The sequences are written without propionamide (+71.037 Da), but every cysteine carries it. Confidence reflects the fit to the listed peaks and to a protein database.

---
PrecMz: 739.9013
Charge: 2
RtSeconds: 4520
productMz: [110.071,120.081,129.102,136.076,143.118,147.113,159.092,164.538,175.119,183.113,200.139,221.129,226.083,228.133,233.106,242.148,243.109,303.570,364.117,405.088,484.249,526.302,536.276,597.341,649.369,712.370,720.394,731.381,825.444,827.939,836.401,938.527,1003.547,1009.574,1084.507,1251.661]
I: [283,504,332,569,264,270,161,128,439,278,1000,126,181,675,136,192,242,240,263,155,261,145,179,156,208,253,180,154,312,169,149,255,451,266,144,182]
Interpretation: NLNQALLDLHGLAS
Chance of being right: 99%
Next best: nothing close
Modified residues: none
Calculated monoisotopic mass: 1477.7889 Da
Intensity explained: 40%
Bonds covered: 7 of 13
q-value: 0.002
Precursor neutral mass: 1477.788 Da
Peptide ends: one end was not made by the enzyme
Fragment annotation:
484.249	y5
597.341	y6
712.370	y7
825.444	y8
938.527	y9
1009.574	y10
1251.661	y12
228.133	b2
200.139	a2
731.381	precursor-NH3(2+)
242.148	internal GLA
110.071	Imm-H

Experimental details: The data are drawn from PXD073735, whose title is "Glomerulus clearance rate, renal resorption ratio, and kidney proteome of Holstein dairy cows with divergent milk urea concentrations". Sample from Bos taurus. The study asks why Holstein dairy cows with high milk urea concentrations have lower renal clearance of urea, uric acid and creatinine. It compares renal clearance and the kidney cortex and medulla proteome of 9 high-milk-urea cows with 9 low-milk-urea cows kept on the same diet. The sample: strain: German Holstein; material: kidney cortex and medulla; medium: total mixed ration, 15% crude protein. Proteins were subjected to digestion with trypsin. Run on Q Exactive HF.